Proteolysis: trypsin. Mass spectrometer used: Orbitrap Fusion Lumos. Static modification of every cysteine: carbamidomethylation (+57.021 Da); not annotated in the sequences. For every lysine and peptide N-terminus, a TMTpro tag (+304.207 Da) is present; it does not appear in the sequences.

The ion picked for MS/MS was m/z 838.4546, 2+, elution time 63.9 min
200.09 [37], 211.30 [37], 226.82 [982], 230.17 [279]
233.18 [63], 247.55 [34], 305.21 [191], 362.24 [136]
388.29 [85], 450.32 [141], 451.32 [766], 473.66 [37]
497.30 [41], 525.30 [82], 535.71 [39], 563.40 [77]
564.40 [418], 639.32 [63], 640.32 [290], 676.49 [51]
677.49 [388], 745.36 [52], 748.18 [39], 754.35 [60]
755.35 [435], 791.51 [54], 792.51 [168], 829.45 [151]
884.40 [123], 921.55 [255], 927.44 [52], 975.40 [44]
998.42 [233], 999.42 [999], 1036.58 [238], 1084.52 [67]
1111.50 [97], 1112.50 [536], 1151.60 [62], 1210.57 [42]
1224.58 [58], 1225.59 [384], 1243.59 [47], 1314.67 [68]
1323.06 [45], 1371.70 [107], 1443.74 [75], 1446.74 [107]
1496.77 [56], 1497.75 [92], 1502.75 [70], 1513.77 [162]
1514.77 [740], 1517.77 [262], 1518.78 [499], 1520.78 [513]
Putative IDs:
1. GYDDEDILK	99%
Modified residues: only the fixed ones | Calculated mass: 1674.8962 Da | Mass error: -0.9 ppm | Cleavages seen: 8 of 8 | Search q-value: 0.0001 | Order not fixed by the main ion series: none
Identified fragments:
200.09 [37] [?], 211.30 [37] [?], 226.82 [982] [?], 230.17 [279] [?]
233.18 [63] [?], 247.55 [34] [?], 305.21 [191] [tag ion], 362.24 [136] [b1+]
388.29 [85] [?], 450.32 [141] [?], 451.32 [766] [y1+], 473.66 [37] [?]
497.30 [41] [a2+], 525.30 [82] [b2+], 535.71 [39] [?], 563.40 [77] [?]
564.40 [418] [y2+], 639.32 [63] [?], 640.32 [290] [b3+], 676.49 [51] [?]
677.49 [388] [y3+], 745.36 [52] [?], 748.18 [39] [?], 754.35 [60] [?]
755.35 [435] [b4+], 791.51 [54] [?], 792.51 [168] [y4+], 829.45 [151] [prec-H2O++]
884.40 [123] [b5+], 921.55 [255] [y5+], 927.44 [52] [?], 975.40 [44] [?]
998.42 [233] [?], 999.42 [999] [b6+], 1036.58 [238] [y6+], 1084.52 [67] [a7+]
1111.50 [97] [?], 1112.50 [536] [b7+], 1151.60 [62] [y7+], 1210.57 [42] [?]
1224.58 [58] [?], 1225.59 [384] [b8+], 1243.59 [47] [?], 1314.67 [68] [y8+]
1323.06 [45] [?], 1371.70 [107] [?], 1443.74 [75] [?], 1446.74 [107] [?]
1496.77 [56] [?], 1497.75 [92] [?], 1502.75 [70] [?], 1513.77 [162] [?]
1514.77 [740] [?], 1517.77 [262] [?], 1518.78 [499] [?], 1520.78 [513] [?]